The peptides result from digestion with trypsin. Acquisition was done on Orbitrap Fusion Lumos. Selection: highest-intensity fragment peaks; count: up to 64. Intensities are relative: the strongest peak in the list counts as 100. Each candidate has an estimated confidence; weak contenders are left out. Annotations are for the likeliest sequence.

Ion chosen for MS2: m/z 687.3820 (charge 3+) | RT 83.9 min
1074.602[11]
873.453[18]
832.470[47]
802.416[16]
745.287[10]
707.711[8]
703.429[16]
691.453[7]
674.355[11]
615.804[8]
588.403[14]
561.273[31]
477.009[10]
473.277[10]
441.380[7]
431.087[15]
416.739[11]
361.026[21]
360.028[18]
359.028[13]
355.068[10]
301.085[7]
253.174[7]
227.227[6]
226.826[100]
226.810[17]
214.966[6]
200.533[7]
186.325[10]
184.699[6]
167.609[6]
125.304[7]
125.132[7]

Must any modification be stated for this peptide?
Yes, the peptide carries a TMTpro tag on the N-terminus.

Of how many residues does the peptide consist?
A total of 16 residues.

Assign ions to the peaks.
561.273 -> y5, 674.355 -> y6, 802.416 -> y7, 873.453 -> y8, 588.403 -> b3, 703.429 -> b4, 832.470 -> b5, 1074.602 -> b7

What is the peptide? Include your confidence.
{"[TMTpro]-ALVDELELAQLSANNR": "99%"}